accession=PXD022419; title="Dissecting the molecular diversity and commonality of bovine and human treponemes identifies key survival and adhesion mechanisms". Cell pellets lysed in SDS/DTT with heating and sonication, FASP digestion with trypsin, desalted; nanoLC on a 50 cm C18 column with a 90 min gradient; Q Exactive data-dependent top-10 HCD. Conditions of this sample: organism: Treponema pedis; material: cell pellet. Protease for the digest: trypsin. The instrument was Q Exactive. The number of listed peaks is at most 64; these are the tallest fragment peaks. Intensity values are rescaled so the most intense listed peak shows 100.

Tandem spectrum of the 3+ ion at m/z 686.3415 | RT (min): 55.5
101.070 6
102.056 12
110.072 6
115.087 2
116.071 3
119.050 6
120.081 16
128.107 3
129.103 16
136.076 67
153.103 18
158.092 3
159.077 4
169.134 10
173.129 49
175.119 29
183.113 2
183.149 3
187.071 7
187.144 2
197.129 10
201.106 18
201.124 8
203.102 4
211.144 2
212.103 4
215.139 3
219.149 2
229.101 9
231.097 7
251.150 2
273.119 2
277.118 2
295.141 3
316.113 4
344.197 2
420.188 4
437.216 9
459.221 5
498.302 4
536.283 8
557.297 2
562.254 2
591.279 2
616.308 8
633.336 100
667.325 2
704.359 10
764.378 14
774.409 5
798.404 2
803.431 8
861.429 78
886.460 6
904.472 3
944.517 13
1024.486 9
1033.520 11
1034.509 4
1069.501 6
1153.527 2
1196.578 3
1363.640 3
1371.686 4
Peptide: IKGEEFVTEYPMPVFDR, high
Mods: none
Theoretical neutral mass: 2055.9976 Da
Precursor mass error: +2.5 ppm
Backbone bonds with an ion: 11 of 16
Protein: Glycine reductase complex selenoprotein GrdB2 (TPE_2133, S5ZPS2)
Neutral mass: 2056.003 Da
Assignments: 102.056 E immonium, 120.081 F immonium, 136.076 Y immonium, 158.092 y1-NH3, 159.077 internal-GE-CO, 169.134 internal-PV-CO, 173.129 internal-VT-CO, 175.119 y1, 183.113 internal-VT-H2O, 187.071 internal-GE, 197.129 internal-PV, 201.106 internal-PM-CO, 201.124 internal-VT, 203.102 internal-TE-CO, 229.101 internal-PM, 231.097 internal-TE, 273.119 y2-NH3, 277.118 internal-EF, 316.113 internal-GEE, 344.197 internal-PVF, 420.188 y3-NH3, 437.216 y3, 459.221 internal-PVFD, 536.283 y4, 557.297 b5, 616.308 y5-NH3, 633.336 y5, 704.359 b6, 764.378 y6, 803.431 b7, 861.429 y7, 886.460 b8-H2O, 904.472 b8, 1024.486 y8, 1033.520 b9, 1153.527 y9, 1196.578 b10